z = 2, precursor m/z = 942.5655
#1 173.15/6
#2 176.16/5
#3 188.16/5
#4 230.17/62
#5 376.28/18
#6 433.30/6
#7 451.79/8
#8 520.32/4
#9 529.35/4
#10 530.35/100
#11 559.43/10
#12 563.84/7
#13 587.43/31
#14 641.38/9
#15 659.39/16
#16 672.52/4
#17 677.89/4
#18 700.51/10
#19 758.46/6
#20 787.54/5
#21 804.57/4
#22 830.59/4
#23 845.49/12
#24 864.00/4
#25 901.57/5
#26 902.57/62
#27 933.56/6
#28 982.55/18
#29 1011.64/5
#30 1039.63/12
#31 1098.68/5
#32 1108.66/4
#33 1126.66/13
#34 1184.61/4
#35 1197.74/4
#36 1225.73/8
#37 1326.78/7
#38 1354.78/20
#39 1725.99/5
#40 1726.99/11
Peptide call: [+229.1629]-K[+229.1629]LSDHSVEPGK[+229.1629], probability 0.99
Precursor mass error: +4.2 ppm
Matched intensity: 88%
Backbone bonds with an ion: 10 of 10
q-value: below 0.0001
From protein: Titin (Ttn, A2ASS6)
Protein positions: 6879-6889
Order taken from the database: none
Assigned peaks: intact tag = 230.17, y1 = 376.28, y2 = 433.30, b5++ = 520.32, y3 = 530.35, a1 = 559.43, b6++ = 563.84, b1 = 587.43, y4-H2O = 641.38, y4 = 659.39, a2 = 672.52, b8++ = 677.89, b2 = 700.51, y5 = 758.46, b3 = 787.54, y6 = 845.49, b4 = 902.57, prec-H2O++ = 933.56, y7 = 982.55, a5 = 1011.64, b5 = 1039.63, b6-H2O = 1108.66, b6 = 1126.66, y9 = 1184.61, a7 = 1197.74, b7 = 1225.73, a8 = 1326.78, b8 = 1354.78

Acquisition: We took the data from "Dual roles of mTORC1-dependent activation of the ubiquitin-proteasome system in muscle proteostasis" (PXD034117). Species sampled: Mus musculus. The sample: material: skeletal muscle. Proteins were proteolysed with trypsin. MS used: Q Exactive HF.